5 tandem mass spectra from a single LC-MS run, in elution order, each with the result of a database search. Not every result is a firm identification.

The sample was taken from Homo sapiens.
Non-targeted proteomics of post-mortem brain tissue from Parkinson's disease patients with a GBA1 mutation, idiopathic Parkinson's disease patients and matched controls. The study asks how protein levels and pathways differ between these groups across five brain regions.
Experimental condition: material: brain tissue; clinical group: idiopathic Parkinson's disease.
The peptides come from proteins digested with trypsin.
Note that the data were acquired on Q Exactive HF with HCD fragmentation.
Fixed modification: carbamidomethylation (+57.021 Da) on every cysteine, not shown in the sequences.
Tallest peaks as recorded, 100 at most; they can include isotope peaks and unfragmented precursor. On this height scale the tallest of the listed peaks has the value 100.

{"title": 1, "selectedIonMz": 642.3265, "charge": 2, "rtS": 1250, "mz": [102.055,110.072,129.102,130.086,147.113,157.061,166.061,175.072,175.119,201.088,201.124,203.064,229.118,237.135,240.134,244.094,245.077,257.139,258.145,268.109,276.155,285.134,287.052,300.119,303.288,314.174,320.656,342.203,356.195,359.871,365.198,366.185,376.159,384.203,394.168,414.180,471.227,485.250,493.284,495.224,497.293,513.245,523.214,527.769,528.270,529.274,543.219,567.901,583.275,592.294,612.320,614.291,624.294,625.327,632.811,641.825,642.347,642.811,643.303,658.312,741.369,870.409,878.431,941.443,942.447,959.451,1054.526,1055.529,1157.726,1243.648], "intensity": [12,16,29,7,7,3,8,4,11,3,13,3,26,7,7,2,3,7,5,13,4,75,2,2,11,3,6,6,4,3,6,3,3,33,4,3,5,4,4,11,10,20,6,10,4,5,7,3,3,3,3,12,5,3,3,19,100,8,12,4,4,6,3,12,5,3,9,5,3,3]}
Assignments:
y1: 147.113
y4: 497.293
y5: 612.320
y6: 741.369
y7: 870.409
y8: 941.443
y8 2+: 471.227
y9: 1054.526
y9 2+: 527.769
y10 2+: 592.294
b2: 229.118
b3: 342.203
y1-H2O: 129.102
y1-NH3: 130.086
y10-H2O 2+: 583.275
a2: 201.124
parent-H2O 2+: 632.811
parent 2+: 641.825
int(ELA): 314.174
imm E: 102.055
imm H: 110.072
y9 2+ 13C: 528.270
y8 13C: 942.447
y9 13C: 1055.529
Top candidate: VELAEEDHGRK via the M+1 peak
Conf.: high
Lower-ranked matches: none close
Backbone bonds with an ion: 8 of 10
Source protein: Serine/threonine-protein kinase WNK2 (WNK2, Q9Y3S1)

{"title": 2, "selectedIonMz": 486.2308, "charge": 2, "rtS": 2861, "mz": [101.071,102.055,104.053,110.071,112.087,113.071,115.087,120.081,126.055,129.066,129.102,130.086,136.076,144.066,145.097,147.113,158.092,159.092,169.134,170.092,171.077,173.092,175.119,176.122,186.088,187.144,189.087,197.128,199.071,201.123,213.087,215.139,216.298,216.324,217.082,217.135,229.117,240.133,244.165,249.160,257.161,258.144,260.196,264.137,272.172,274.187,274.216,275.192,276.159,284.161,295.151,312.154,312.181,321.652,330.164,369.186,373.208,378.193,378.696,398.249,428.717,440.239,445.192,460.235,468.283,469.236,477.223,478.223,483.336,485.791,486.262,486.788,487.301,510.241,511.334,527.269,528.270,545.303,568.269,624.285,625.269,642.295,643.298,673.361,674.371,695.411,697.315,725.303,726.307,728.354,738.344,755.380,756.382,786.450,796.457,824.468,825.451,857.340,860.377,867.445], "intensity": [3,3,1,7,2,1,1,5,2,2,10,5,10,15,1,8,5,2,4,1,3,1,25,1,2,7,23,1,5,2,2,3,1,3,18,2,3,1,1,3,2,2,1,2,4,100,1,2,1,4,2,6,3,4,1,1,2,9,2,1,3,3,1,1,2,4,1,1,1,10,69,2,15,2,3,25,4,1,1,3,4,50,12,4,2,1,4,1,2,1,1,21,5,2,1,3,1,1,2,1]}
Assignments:
y1: 175.119
y2: 312.181
y3: 440.239
y4: 527.269
y4 2+: 264.137
y5: 642.295
y5 2+: 321.652
y6: 755.380
y6 2+: 378.193
y7 2+: 428.717
b2: 217.082
b3: 330.164
b4: 445.192
y1-NH3: 158.092
y2-NH3: 295.151
y4-NH3: 510.241
y5-H2O: 624.285
y5-NH3: 625.269
y6-H2O 2+: 369.186
b2-H2O: 199.071
b3-H2O: 312.154
a2: 189.087
parent-H2O 2+: 477.223
int(TI-CO): 187.144
int(TI-H2O): 197.128
int(ID-CO): 201.123
int(TI): 215.139
int(ID): 229.117
imm Q: 101.071
imm H: 110.071
imm R-NH3: 112.087
y1 13C: 176.122
y6 2+ 13C: 378.696
y4 13C: 528.270
y5 13C: 643.298
y6 13C: 756.382
Top candidate: DTIDSQHR
Conf.: high
Lower-ranked matches: none close
Backbone bonds with an ion: 7 of 7
Source protein: Excitatory amino acid transporter 2 (SLC1A2, P43004)

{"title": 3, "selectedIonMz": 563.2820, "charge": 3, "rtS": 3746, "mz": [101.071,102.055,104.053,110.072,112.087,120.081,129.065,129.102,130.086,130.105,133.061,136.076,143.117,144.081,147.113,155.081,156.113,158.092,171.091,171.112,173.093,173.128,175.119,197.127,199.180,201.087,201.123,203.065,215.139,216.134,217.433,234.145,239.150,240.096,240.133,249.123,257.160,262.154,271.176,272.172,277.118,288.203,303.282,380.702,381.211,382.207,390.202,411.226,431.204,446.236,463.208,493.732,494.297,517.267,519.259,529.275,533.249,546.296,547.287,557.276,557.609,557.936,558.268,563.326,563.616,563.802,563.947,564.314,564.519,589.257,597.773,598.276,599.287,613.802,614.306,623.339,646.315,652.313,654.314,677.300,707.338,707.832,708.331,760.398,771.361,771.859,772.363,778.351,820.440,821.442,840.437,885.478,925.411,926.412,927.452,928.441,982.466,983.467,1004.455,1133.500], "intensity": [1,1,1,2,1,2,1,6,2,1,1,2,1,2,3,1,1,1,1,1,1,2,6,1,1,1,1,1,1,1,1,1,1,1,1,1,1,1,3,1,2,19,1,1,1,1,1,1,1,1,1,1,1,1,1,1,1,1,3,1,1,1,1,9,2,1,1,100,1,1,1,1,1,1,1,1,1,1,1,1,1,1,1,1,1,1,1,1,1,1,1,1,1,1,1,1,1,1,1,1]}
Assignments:
y1: 147.113
y2: 234.145
y3: 381.211
y4: 494.297
y5: 623.339
y6: 760.398
y6 2+: 380.702
y8: 1004.455
y9: 1133.500
y11 2+: 652.313
b2: 257.160
b8: 928.441
b9 2+: 533.249
b10 2+: 597.773
b11 2+: 654.314
b13 2+: 771.361
y1-H2O: 129.102
y1-NH3: 130.086
y2-H2O: 216.134
y8-H2O 2+: 493.732
y12-H2O 2+: 707.338
y12-NH3 2+: 707.832
y13-NH3 2+: 771.859
b2-H2O: 239.150
b2-NH3: 240.133
b2-H2O 2+: 120.081
b10-NH3 2+: 589.257
parent-H2O 3+: 557.276
parent-NH3 3+: 557.609
int(ELF): 390.202
imm Q: 101.071
imm E: 102.055
imm H: 110.072
y1-H2O 13C: 130.105
b10 2+ 13C: 598.276
y12-NH3 2+ 13C: 708.331
y13-NH3 2+ 13C: 772.363
Top candidate: KQQGLEEN[Deamidated]HELFSK
Conf.: fairly high
Lower-ranked matches: none close
Backbone bonds with an ion: 10 of 13
Source protein: Isoform 1 of Gamma-adducin (ADD3, Q9UEY8-2)

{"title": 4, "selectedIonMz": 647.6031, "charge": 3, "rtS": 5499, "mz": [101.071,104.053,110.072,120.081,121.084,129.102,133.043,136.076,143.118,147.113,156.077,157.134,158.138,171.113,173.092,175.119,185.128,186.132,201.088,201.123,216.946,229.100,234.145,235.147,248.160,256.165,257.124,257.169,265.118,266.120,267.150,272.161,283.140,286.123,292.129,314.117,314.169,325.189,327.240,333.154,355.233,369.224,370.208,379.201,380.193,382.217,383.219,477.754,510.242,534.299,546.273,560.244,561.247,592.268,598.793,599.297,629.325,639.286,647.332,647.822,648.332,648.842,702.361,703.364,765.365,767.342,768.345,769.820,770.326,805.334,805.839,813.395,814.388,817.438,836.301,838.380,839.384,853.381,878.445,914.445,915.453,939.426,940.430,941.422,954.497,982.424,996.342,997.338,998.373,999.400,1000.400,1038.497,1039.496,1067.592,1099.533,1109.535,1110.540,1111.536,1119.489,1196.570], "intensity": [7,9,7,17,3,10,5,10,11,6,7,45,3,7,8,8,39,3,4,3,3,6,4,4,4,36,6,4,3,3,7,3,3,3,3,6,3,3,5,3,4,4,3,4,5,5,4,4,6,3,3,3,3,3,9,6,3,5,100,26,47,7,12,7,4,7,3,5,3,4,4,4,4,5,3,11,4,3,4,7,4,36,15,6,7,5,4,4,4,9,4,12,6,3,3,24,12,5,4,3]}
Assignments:
y1: 175.119
y6: 853.381
y7: 982.424
y8: 1119.489
y8 2+: 560.244
y12 2+: 769.820
y13 2+: 805.334
b2: 201.088
b3-H2O: 314.117
a2: 173.092
imm M: 104.053
imm H: 110.072
imm Y: 136.076
y12 2+ 13C: 770.326
y13 2+ 13C: 805.839
Top candidate: EAMASSNMHEAEEWYR
Conf.: fairly high
Lower-ranked matches: none close
Backbone bonds with an ion: 7 of 15
Source protein: Glial fibrillary acidic protein (GFAP, P14136)

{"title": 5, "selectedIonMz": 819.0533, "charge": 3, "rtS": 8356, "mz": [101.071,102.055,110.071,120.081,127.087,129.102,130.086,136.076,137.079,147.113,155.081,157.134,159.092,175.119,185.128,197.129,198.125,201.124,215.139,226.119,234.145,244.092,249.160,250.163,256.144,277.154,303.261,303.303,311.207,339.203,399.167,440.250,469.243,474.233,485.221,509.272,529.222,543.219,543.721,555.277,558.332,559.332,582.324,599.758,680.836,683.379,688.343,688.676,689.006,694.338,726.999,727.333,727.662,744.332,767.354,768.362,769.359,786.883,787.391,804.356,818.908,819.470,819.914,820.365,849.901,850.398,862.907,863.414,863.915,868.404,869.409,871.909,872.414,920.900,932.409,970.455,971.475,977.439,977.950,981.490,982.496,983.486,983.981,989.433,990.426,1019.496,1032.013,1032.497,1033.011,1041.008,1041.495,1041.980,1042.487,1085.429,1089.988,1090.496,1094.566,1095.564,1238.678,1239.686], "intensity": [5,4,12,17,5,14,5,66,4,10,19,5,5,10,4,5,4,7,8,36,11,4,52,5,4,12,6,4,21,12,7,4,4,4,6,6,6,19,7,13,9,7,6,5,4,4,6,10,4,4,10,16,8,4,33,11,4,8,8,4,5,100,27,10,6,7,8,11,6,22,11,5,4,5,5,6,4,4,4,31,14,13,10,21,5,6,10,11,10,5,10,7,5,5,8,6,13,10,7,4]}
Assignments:
y1: 147.113
y2: 234.145
y5: 555.277
y7: 767.354
y8: 868.404
y9: 981.490
y10: 1094.566
y12 2+: 680.836
y14 2+: 786.883
y16 2+: 920.900
y17 2+: 977.439
y20 2+: 1089.988
y20 3+: 726.999
b2: 277.154
y1-H2O: 129.102
y1-NH3: 130.086
y8-H2O: 850.398
y16-H3PO4 2+: 871.909
y20-H3PO4 2+: 1041.008
a2: 249.160
int(PG-CO): 127.087
int(PG): 155.081
int(AI-CO): 157.134
int(AI): 185.128
int(IT-H2O): 197.129
int(IT): 215.139
int(PGA): 226.119
int(LPGA): 339.203
int(PGAIT): 440.250
imm E: 102.055
imm H: 110.071
imm F: 120.081
imm Y: 136.076
imm Y 13C: 137.079
a2 13C: 250.163
y20 3+ 13C: 727.333
y20 3+ 13C2: 727.662
y7 13C: 768.362
y7 13C2: 769.359
y14 2+ 13C: 787.391
y8 13C: 869.409
y16-H3PO4 2+ 13C: 872.414
y9 13C: 982.496
y20 2+ 13C: 1090.496
y10 13C: 1095.564
Top candidate: YLPGAITS[Phospho]PDEHILTPDSSFSK
Conf.: medium
Lower-ranked matches: YLPGAIT[Phospho]SPDEHILTPDSSFSK (very low)
Source protein: Microtubule-associated protein 1A (MAP1A, P78559)